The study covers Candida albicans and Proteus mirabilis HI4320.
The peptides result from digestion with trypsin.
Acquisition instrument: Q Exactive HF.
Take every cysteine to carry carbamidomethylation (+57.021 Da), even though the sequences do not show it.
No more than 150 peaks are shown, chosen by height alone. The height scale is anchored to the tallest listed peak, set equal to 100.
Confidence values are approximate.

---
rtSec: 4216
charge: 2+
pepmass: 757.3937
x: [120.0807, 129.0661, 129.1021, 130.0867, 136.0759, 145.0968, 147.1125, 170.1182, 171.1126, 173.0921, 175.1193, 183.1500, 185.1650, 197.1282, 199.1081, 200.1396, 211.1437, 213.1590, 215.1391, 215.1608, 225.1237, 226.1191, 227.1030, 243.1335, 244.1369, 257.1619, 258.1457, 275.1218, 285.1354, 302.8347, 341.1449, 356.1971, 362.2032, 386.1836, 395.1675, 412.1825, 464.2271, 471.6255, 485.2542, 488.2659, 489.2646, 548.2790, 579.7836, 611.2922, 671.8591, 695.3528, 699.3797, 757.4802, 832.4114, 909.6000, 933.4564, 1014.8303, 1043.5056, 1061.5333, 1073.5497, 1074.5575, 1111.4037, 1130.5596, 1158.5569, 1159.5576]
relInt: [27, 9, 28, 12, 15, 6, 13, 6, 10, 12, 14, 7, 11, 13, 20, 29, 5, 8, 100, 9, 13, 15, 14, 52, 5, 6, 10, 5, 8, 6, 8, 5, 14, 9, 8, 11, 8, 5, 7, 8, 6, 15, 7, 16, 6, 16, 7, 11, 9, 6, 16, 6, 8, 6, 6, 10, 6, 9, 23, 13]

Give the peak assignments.
m/z 147.1125: y1+
m/z 362.2032: y3+
m/z 548.2790: y4+
m/z 695.3528: y5+
m/z 832.4114: y6+
m/z 933.4564: y7+
m/z 1061.5333: y8+
m/z 1158.5569: y9+
m/z 579.7836: y9++
m/z 243.1335: b2+
m/z 129.1021: y1-H2O+
m/z 130.0867: y1-NH3+
m/z 257.1619: y2-H2O+
m/z 258.1457: y2-NH3+
m/z 1043.5056: y8-H2O+
m/z 225.1237: b2-H2O+
m/z 215.1391: a2+
m/z 183.1500: internal IP-CO
m/z 211.1437: internal IP
m/z 226.1191: internal PQ
m/z 285.1354: internal HF
m/z 386.1836: internal THF
m/z 464.2271: internal PQTH
m/z 611.2922: internal PQTHF
m/z 120.0807: immonium F
m/z 244.1369: b2+ isotope
m/z 1159.5576: y9+ isotope

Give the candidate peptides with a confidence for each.
1) EIIPQTHFWSQK 99%